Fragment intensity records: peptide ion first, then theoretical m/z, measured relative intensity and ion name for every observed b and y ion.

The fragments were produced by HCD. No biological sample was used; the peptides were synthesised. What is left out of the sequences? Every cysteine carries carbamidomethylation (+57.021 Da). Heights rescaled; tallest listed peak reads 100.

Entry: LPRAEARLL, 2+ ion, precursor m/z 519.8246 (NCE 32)
132.10	4	y(1)
211.14	2	b(2)
245.19	5	y(2)
367.25	3	b(3)
397.74	24	b(7)++
414.76	7	y(7)++
438.28	1	b(4)
454.28	4	b(8)++
463.28	100	y(8)++
472.32	18	y(4)
567.32	15	b(5)
601.37	3	y(5)
638.36	2	b(6)
672.40	14	y(6)

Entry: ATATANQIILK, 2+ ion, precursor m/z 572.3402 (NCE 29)
147.11	39	y(1)
173.09	100	b(2)
244.13	5	b(3)
260.20	50	y(2)
345.18	17	b(4)
364.74	2	y(6)++
373.28	35	y(3)
400.26	5	y(7)++
416.21	4	b(5)
450.78	17	y(8)++
486.30	10	y(9)++
486.36	15	y(4)
530.26	1	b(6)
536.82	3	y(10)++
614.42	11	y(5)
658.32	2	b(7)
728.47	48	y(6)
771.40	2	b(8)
799.50	64	y(7)
884.48	2	b(9)
900.55	66	y(8)
971.59	63	y(9)
1072.64	2	y(10)

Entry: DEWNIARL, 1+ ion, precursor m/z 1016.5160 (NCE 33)
245.08	7	b(2)
288.20	5	y(2)
359.24	9	y(3)
431.16	27	b(3)
472.32	6	y(4)
545.20	47	b(4)
586.37	4	y(5)
658.28	20	b(5)
729.32	7	b(6)
772.45	58	y(6)
885.42	22	b(7)
901.49	100	y(7)

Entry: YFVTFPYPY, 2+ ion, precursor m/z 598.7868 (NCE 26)
182.08	10	y(1)
279.13	100	y(2)
311.14	12	b(2)
410.21	5	b(3)
539.25	11	y(4)
658.32	9	b(5)
686.32	4	y(5)
755.38	5	b(6)
886.43	3	y(7)
918.44	8	b(7)